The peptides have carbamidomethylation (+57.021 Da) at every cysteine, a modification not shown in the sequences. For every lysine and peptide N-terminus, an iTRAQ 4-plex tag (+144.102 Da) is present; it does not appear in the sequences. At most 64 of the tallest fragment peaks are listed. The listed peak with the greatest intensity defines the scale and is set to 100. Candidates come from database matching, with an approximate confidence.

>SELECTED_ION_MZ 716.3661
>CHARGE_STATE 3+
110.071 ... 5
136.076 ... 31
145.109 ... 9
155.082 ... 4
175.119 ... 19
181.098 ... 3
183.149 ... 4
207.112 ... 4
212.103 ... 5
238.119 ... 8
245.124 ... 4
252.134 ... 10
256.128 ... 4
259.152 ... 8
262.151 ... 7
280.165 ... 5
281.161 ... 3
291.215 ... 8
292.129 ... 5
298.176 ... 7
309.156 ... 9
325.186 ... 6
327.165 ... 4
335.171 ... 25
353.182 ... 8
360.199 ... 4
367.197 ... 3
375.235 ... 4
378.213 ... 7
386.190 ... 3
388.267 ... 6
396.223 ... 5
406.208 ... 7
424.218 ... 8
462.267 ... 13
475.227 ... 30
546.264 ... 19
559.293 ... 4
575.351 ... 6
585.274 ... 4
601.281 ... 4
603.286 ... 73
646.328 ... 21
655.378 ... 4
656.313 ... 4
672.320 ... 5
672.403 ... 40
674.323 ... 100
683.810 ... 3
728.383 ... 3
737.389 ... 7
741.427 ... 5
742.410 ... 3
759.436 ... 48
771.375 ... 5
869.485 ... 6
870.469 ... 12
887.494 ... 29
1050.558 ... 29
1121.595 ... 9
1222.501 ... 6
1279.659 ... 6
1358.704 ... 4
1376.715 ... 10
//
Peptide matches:
1. NTN(+0.98)AGAPPGTAYQSPLSLSR, confident
Modifications: deamidation on N3 | Formula: C89[13C]3H147N26[15N]O32 | Theoretical neutral mass: 2146.0776 Da | Explained intensity: 83% | Protein match: 2-oxoglutarate dehydrogenase complex component E1 (Ogdh, Q60597) | Residues: 82-101 | Organism: Mus musculus | Order taken from the database: G9-T10
Labelled peaks: 175.119 = y1; 262.151 = y2; 375.235 = y3; 462.267 = y4; 575.351 = y5; 672.403 = y6; 759.436 = y7; 887.494 = y8; 1050.558 = y9; 1121.595 = y10; 1279.659 = y12; 1376.715 = y13; 737.389 = y14²⁺; 259.152 = b1; 360.199 = b2; 475.227 = b3; 546.264 = b4; 603.286 = b5; 674.323 = b6; 771.375 = b7; 245.124 = y2-NH3; 655.378 = y6-NH3; 741.427 = y7-H2O; 742.410 = y7-NH3; 869.485 = y8-H2O; 870.469 = y8-NH3; 1358.704 = y13-H2O; 728.383 = y14-H2O²⁺; 585.274 = b5-H2O; 656.313 = b6-H2O; 646.328 = a6; 155.082 = int PG; 238.119 = int PGT-H2O; 252.134 = int PPG; 256.128 = int PGT; 280.165 = int SPL-H2O; 292.129 = int YQ; 298.176 = int SPL; 327.165 = int PGTA; 353.182 = int PPGT; 424.218 = int PPGTA; 136.076 = Imm-Y; 145.109 = tag ion

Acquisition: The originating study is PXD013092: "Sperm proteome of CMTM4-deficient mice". The sample under study is from Mus musculus. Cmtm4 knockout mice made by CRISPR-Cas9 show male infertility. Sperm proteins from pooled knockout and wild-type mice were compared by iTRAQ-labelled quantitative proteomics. Sample details: material: sperm; itraq mix: Cmtm4 knockout and wild type. Digest: trypsin. These spectra were measured on Q Exactive.